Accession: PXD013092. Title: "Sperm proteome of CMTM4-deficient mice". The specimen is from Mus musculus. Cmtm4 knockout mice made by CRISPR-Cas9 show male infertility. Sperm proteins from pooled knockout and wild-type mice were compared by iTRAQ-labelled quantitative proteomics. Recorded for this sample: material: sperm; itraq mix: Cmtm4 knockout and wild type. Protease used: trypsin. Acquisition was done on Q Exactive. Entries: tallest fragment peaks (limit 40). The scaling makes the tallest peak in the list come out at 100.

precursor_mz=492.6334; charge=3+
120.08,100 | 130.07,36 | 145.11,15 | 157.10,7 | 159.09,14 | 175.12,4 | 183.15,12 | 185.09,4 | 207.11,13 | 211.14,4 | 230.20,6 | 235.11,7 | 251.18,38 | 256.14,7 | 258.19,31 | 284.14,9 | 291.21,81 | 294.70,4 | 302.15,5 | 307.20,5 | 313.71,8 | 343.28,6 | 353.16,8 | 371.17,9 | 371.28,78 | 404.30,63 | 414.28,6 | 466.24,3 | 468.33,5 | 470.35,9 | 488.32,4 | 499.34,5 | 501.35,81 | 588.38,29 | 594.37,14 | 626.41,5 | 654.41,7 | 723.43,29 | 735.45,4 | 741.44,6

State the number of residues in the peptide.
Residues: 10.

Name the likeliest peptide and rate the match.
(+144.10)-LIPWSFSPLK(+144.10)
Assignment confidence: 99%

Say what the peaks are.
y1 291.21 | y2 404.30 | y3 501.35 | y3++ 251.18 | y4 588.38 | y4++ 294.70 | y5 735.45 | b1 258.19 | b2 371.28 | b3 468.33 | b4 654.41 | b5 741.44 | b5-H2O 723.43 | a1 230.20 | a2 343.28 | a4 626.41 | int. SP-CO 157.10 | int. IP-CO 183.15 | int. SP 185.09 | int. SF-CO 207.11 | int. IP 211.14 | int. SF 235.11 | int. PW-CO 256.14 | int. PW 284.14 | int. PWS-H2O 353.16 | int. PWS 371.17 | immonium F 120.08 | immonium W 159.09 | intact tag 145.11

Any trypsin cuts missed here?
None were missed.

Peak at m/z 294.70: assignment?
The peak at m/z 294.70 is y4++: the last 4 residues (SPLK), charge 2+.

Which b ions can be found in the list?
b1, b2, b3, b4 and b5.

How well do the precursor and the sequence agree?
Error -0.5 ppm vs. calculated m/z 492.6337.